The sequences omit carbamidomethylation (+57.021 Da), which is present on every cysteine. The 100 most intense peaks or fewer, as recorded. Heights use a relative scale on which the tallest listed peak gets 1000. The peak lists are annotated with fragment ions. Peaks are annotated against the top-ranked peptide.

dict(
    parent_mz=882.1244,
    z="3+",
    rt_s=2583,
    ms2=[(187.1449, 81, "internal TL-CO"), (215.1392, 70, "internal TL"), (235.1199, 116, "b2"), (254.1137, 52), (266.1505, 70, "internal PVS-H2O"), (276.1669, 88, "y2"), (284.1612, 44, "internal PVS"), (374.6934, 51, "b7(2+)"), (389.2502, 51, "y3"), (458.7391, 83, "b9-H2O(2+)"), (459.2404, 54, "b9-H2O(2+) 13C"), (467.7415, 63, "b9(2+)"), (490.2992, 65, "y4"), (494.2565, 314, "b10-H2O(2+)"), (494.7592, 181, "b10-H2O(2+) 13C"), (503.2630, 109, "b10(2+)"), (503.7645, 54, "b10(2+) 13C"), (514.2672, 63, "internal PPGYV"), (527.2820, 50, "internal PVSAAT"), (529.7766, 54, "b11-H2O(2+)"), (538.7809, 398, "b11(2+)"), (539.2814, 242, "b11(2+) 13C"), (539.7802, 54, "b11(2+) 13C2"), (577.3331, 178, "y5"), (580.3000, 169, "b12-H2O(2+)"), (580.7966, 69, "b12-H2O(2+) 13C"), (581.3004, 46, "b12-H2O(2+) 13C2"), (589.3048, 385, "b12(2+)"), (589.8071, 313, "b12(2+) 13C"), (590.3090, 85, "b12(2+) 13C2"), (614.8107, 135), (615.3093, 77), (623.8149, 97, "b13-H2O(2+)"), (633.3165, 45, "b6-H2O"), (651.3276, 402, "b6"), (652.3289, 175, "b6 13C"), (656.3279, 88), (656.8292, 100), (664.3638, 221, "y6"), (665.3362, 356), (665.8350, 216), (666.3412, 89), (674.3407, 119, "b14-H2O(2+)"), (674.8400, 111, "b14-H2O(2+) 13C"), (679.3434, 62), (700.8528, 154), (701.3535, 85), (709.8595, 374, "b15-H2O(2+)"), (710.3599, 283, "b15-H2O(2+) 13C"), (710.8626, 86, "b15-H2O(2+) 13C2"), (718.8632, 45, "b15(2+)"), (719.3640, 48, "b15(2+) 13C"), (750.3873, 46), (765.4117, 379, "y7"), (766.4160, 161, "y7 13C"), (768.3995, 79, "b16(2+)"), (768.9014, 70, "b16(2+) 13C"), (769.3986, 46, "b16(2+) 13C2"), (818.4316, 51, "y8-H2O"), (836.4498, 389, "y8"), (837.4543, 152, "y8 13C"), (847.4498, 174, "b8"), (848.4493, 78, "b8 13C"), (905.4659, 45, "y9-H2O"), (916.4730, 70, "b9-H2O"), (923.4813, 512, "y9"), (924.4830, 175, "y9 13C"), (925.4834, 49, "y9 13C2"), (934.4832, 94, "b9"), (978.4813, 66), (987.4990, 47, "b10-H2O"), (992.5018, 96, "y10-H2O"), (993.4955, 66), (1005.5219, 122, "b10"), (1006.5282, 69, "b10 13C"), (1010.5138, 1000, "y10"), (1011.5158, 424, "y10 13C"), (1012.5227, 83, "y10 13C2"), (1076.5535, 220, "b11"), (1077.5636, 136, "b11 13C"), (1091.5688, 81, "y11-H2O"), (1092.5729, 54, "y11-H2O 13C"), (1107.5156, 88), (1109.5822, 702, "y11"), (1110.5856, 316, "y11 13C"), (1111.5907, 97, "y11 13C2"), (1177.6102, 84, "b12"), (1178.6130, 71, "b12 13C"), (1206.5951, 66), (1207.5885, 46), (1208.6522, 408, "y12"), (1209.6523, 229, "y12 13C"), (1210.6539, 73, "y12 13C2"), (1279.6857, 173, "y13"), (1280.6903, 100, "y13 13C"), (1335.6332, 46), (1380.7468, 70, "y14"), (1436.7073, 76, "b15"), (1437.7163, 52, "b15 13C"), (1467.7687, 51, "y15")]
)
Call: HPPGYVPVSAATSTAVVSSATSSTLTR
Posterior probability: 99%
PTMs: none | Precursor error: +0.4 ppm | Intensity explained: 88% | Backbone bonds with an ion: 21 of 26 | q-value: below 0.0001 | Protein's organism: Gibberella zeae | Neutral mass: 2643.351 Da | Order taken from the database: H1-P2, P3-V6, T26-R27

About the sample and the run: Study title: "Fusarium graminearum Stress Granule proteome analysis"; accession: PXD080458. Sampled organism(s): Fusarium graminearum. Sample details: extract: stress granule-enriched fraction. Proteolysis: trypsin. The measurements were made on Q Exactive.